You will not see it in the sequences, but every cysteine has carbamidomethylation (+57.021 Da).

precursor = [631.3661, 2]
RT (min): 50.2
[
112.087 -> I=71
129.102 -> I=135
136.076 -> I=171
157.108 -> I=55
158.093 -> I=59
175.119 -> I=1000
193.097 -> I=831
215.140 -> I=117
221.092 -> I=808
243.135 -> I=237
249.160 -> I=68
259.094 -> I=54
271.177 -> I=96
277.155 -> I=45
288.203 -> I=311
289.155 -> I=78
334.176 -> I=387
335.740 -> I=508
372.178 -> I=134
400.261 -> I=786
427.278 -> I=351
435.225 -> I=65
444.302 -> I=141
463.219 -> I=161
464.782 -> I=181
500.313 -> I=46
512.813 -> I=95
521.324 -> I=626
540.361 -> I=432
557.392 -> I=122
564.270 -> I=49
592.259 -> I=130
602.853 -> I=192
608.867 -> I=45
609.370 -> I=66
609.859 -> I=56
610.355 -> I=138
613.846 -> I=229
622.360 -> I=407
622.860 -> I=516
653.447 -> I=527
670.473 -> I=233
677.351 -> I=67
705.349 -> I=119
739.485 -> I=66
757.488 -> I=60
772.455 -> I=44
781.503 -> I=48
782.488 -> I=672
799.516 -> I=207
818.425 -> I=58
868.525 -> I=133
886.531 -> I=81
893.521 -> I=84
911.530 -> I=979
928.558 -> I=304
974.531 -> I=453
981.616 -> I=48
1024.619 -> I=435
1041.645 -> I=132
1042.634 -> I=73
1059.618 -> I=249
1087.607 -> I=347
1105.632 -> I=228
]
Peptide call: GYLEELLRLR
ID confidence: 99%
Competing matches: none close
Precursor neutral mass: 1260.718 Da
Labelled peaks:
[
112.087 -> I=71 (immonium R-NH3)
129.102 -> I=135 (unknown)
136.076 -> I=171 (immonium Y)
157.108 -> I=55 (y1-H2O)
158.093 -> I=59 (y1-NH3)
175.119 -> I=1000 (y1)
193.097 -> I=831 (a2)
215.140 -> I=117 (int. LE-CO)
221.092 -> I=808 (b2)
243.135 -> I=237 (int. LE)
249.160 -> I=68 (int. YL-CO)
259.094 -> I=54 (int. EE)
271.177 -> I=96 (y2-NH3)
277.155 -> I=45 (int. YL)
288.203 -> I=311 (y2)
289.155 -> I=78 (unknown)
334.176 -> I=387 (b3)
335.740 -> I=508 (y5 2+)
372.178 -> I=134 (int. LEE)
400.261 -> I=786 (y6 2+)
427.278 -> I=351 (y3-NH3)
435.225 -> I=65 (a4)
444.302 -> I=141 (y3)
463.219 -> I=161 (b4)
464.782 -> I=181 (y7 2+)
500.313 -> I=46 (unknown)
512.813 -> I=95 (y8-NH3 2+)
521.324 -> I=626 (y8 2+)
540.361 -> I=432 (y4-NH3)
557.392 -> I=122 (y4)
564.270 -> I=49 (a5)
592.259 -> I=130 (b5)
602.853 -> I=192 (y9 2+)
608.867 -> I=45 (unknown)
609.370 -> I=66 (unknown)
609.859 -> I=56 (unknown)
610.355 -> I=138 (unknown)
613.846 -> I=229 (unknown)
622.360 -> I=407 (parent-H2O 2+)
622.860 -> I=516 (parent-NH3 2+)
653.447 -> I=527 (y5-NH3)
670.473 -> I=233 (y5)
677.351 -> I=67 (a6)
705.349 -> I=119 (b6)
739.485 -> I=66 (unknown)
757.488 -> I=60 (unknown)
772.455 -> I=44 (unknown)
781.503 -> I=48 (y6-H2O)
782.488 -> I=672 (y6-NH3)
799.516 -> I=207 (y6)
818.425 -> I=58 (b7)
868.525 -> I=133 (unknown)
886.531 -> I=81 (unknown)
893.521 -> I=84 (unknown)
911.530 -> I=979 (y7-NH3)
928.558 -> I=304 (y7)
974.531 -> I=453 (b8)
981.616 -> I=48 (unknown)
1024.619 -> I=435 (y8-NH3)
1041.645 -> I=132 (y8)
1042.634 -> I=73 (unknown)
1059.618 -> I=249 (a9)
1087.607 -> I=347 (b9)
1105.632 -> I=228 (unknown)
]

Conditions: Sample details: run type: standard. Peptide fragmentation: HCD. These are synthetic peptides, not a digest.